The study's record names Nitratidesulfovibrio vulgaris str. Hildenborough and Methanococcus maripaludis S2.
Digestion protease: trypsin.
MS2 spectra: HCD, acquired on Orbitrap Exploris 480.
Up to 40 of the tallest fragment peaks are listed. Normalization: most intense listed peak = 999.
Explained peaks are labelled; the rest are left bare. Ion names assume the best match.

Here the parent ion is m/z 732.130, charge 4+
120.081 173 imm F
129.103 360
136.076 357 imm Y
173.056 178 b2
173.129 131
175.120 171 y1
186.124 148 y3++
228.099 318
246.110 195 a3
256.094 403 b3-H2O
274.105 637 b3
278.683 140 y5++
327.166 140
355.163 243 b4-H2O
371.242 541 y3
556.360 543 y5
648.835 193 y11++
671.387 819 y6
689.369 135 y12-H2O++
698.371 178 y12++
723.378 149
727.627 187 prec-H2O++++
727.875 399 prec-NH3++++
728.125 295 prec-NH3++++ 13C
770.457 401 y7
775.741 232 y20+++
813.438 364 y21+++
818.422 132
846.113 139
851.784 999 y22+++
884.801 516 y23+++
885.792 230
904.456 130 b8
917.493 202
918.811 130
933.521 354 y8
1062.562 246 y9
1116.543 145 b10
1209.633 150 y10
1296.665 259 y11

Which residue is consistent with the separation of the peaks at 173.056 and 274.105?
Gap 101.049: threonine (T), residue mass 101.048.

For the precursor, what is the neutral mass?
2924.491 Da. Working: subtract the proton mass 1.00728 from the m/z, then multiply by 4.

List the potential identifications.
* DGTVDIFRPDGKTQVSFEYVDGKPVR	0.99